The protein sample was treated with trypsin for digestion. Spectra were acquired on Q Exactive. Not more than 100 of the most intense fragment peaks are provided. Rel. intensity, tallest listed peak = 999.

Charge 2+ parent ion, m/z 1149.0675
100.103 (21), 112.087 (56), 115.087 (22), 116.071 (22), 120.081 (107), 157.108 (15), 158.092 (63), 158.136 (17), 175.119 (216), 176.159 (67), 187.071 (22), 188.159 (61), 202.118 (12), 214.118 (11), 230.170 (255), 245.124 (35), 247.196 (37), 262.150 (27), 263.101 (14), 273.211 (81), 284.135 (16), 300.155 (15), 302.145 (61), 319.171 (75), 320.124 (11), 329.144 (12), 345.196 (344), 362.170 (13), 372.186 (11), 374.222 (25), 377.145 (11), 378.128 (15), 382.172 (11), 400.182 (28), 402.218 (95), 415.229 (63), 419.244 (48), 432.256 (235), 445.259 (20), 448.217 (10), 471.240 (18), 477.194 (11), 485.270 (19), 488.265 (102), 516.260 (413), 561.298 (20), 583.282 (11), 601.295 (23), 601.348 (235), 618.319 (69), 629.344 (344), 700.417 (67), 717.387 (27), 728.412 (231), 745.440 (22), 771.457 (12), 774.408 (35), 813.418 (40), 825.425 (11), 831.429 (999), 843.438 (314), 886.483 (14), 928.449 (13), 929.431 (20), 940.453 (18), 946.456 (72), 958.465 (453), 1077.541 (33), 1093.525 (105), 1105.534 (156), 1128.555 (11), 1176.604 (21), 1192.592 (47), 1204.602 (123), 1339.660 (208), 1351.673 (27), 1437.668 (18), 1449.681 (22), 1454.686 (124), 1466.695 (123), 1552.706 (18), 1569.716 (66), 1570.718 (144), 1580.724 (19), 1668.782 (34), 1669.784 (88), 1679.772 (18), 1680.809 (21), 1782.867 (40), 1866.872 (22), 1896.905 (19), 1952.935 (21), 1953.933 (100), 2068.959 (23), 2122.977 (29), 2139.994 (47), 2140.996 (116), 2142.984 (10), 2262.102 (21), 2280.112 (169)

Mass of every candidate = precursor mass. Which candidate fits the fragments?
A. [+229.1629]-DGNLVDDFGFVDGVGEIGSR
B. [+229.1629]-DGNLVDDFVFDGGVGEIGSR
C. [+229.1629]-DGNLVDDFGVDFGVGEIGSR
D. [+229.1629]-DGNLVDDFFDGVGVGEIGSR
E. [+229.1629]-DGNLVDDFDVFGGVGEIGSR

Pick B, [+229.1629]-DGNLVDDFVFDGGVGEIGSR. Per candidate, the matched b and y ions number 24 for A, 28 for B, 24 for C, 24 for D and 26 for E.

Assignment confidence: near certain
Ions assigned:
175.119: y1
262.150: y2
319.171: y3
432.256: y4
561.298: y5
618.319: y6
717.387: y7
774.408: y8
831.429: y9
946.456: y10
1093.525: y11
1192.592: y12
1339.660: y13
1454.686: y14
1569.716: y15
1668.782: y16
1952.935: y19
345.196: b1
402.218: b2
516.260: b3
629.344: b4
728.412: b5
843.438: b6
958.465: b7
1105.534: b8
1204.602: b9
1351.673: b10
1466.695: b11
157.108: y1-H2O
158.092: y1-NH3
245.124: y2-NH3
302.145: y3-NH3
415.229: y4-NH3
601.295: y6-NH3
813.418: y9-H2O
928.449: y10-H2O
929.431: y10-NH3
1437.668: y14-NH3
825.425: b6-H2O
940.453: b7-H2O
1449.681: b11-NH3
374.222: a2
488.265: a3
601.348: a4
700.417: a5
1077.541: a8
1176.604: a9
187.071: internal GE
214.118: internal GGV
263.101: internal DF
300.155: internal GEI
320.124: internal FDG
329.144: internal DGGV
362.170: internal DFV
377.145: internal FDGG
378.128: internal DDF
477.194: internal VDDF
112.087: R-NH3 immonium
120.081: F immonium
230.170: whole tag